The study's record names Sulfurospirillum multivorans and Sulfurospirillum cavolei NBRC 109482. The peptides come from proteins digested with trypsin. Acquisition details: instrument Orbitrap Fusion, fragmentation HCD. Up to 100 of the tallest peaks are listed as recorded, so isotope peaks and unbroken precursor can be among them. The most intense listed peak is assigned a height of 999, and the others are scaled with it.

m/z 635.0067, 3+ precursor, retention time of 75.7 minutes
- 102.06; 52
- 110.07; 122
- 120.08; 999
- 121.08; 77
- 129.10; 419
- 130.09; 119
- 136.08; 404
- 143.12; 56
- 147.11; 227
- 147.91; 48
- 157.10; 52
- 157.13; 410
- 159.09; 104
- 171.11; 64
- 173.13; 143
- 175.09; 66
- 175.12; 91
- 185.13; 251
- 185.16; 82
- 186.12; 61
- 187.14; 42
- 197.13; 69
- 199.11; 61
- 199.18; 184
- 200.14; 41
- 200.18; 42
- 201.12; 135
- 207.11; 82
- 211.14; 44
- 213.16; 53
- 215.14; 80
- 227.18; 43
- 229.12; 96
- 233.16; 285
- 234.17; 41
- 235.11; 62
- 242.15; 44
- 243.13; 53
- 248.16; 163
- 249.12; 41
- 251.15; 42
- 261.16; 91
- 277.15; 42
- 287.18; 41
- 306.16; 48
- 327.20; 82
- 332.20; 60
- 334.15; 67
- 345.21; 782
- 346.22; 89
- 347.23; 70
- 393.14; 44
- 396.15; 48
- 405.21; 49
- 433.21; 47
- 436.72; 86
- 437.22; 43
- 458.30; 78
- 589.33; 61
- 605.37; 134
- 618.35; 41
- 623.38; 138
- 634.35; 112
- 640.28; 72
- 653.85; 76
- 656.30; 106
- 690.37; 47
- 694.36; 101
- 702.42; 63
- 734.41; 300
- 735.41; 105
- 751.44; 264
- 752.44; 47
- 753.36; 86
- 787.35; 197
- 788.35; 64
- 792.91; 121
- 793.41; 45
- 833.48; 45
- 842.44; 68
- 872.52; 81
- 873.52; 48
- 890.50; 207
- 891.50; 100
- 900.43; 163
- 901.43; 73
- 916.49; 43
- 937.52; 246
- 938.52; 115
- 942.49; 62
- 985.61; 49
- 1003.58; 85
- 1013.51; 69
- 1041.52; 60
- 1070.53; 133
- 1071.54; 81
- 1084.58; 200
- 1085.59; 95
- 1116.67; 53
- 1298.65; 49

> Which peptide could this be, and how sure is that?
- FLEEHMLLGVEFIPTK (prob. 99%)

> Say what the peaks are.
102.06 = imm E, 110.07 = imm H, 120.08 = imm F, 121.08 = imm F iso1, 129.10 = y1-H2O, 130.09 = y1-NH3, 143.12 = int. LG-CO, 147.11 = y1, 157.10 = int. GV, 171.11 = int. LG, 199.11 = int. PT, 199.18 = int. LL-CO, 200.18 = int. LL-CO iso1, 201.12 = int. VE-CO, 211.14 = int. IP, 215.14 = int. LE-CO, 227.18 = int. LL, 229.12 = int. VE, 233.16 = a2, 234.17 = a2 iso1, 243.13 = int. LE, 248.16 = y2, 261.16 = b2, 327.20 = y3-H2O, 345.21 = y3, 346.22 = y3 iso1, 396.15 = int. EEH, 433.21 = int. GVEF, 458.30 = y4, 605.37 = y5, 656.30 = b5, 734.41 = y6, 735.41 = y6 iso1, 787.35 = b6, 788.35 = b6 iso1, 833.48 = y7, 890.50 = y8, 891.50 = y8 iso1, 900.43 = b7, 901.43 = b7 iso1, 1003.58 = y9, 1013.51 = b8, 1070.53 = b9, 1071.54 = b9 iso1, 1116.67 = y10, 1298.65 = b11
Looks chimeric with: ALFWQYLVTK (2+), giving 185.13 = b2, 332.20 = b3, 347.23 = y3, 623.38 = y5, 751.44 = y6, 937.52 = y7, 1084.58 = y8